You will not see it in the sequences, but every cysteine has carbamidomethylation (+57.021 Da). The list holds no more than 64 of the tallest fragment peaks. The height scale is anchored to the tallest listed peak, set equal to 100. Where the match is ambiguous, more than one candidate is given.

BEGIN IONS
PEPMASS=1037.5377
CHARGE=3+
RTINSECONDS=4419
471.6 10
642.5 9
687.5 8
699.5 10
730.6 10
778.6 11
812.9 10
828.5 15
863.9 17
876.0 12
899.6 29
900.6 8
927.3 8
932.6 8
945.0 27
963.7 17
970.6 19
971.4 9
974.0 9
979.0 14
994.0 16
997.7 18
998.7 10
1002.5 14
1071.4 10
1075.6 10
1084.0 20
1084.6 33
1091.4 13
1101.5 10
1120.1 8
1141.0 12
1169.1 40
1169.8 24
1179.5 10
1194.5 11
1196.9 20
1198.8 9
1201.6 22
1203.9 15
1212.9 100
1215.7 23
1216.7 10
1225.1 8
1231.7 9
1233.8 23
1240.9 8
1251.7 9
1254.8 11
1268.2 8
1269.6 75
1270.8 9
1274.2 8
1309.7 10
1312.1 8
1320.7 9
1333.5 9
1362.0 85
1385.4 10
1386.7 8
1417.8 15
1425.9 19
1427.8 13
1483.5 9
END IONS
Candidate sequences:
#1 LFQGQLSGLYYDGLKVLNMAAENNPNIK, probability 99%
Matched intensity: 50% | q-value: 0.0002 | Stretches of unproven order: L1-Q3, L9-Y10, G13-K15, V16-L17, P25-K28
Marked peaks:
* 687.5 = b(6)+
* 699.5 = y(6)+
* 778.6 = y(14)++ or b(14)++
* 828.5 = y(7)+
* 863.9 = y(16)++
* 899.6 = y(8)+
* 900.6 = y(8)+ isotope
* 970.6 = y(9)+
* 1002.5 = y(18)++
* 1071.4 = b(19)++
* 1101.5 = y(10)+
* 1141.0 = y(20)++
* 1169.1 = y(21)++
* 1212.9 = y(22)++
* 1215.7 = y(11)+
* 1216.7 = y(11)+ isotope
* 1254.8 = b(23)-H2O++
* 1269.6 = y(23)++
* 1270.8 = b(11)+
* 1320.7 = b(24)++
* 1333.5 = y(24)++
* 1362.0 = y(25)++
* 1427.8 = y(13)+

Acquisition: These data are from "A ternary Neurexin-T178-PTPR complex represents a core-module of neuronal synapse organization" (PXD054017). The study covers Mus musculus and Rattus norvegicus. The sample was digested using trypsin. Fragments were measured at unit resolution, so match them within 0.5 m/z.